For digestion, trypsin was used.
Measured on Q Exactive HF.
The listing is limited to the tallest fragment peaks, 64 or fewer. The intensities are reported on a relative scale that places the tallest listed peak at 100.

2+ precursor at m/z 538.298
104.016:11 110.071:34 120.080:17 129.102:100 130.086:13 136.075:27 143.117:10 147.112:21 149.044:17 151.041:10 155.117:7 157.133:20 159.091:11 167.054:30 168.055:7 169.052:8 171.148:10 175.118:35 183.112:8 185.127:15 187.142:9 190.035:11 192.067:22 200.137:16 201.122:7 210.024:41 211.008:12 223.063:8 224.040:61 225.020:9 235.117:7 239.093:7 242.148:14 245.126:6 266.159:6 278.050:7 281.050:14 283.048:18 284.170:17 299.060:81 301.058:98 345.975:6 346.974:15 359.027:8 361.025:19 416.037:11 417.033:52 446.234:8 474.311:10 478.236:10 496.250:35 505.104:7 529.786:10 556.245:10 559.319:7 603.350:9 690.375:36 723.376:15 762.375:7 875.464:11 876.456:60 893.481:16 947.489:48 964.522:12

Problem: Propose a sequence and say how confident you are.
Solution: KAWSEVLSR
Chance of being right: 0.99
Runners-up: none in contention

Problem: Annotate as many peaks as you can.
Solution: y7+ (876.46), y8+ (947.49), y6+ (690.38), y1+ (175.12), b2+ (200.14), immonium W (159.09), p-NH3++ (529.79), y5+ (603.35), b2-NH3+ (183.11), y2-NH3+ (245.13)

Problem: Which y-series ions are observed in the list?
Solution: y1, y5, y6, y7 and y8.

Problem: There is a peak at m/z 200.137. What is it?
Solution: m/z 200.137: b2+, the first 2 residues (KA), charge 1+.

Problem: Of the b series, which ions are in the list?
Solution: b2.